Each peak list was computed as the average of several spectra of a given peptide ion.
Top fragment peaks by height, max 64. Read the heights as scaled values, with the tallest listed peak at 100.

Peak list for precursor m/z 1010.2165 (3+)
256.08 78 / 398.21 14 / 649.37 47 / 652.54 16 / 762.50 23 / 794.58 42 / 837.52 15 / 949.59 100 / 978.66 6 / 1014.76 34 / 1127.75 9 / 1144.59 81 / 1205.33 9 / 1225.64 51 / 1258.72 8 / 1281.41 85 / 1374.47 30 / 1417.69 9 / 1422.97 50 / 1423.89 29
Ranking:
* AIPWIFSWTQTRFHLPVWLGVGAAFK [strong, 90%]
Mods: none
Bond coverage: 7 of 25
Protein: Phosphoenolpyruvate carboxylase 1 (PEP1, P04711)
Residues: 774-799
Protein's organism: Zea mays
Order not fixed by the main ion series: A1-I2, I5-W8, T9-L15, P16-W18, G20-K26
Ion assignments:
* 649.37 = y7
* 762.50 = y8
* 794.58 = b19³⁺
* 1014.76 = y18²⁺
* 1127.75 = y11-NH3
* 1144.59 = y11
* 1281.41 = y22²⁺
* 1374.47 = y23²⁺
* 1422.97 = y24²⁺

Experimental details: The sample was prepared from Zea mays. The fragments were produced by HCD. Expect fragment mass errors of up to 0.5 m/z.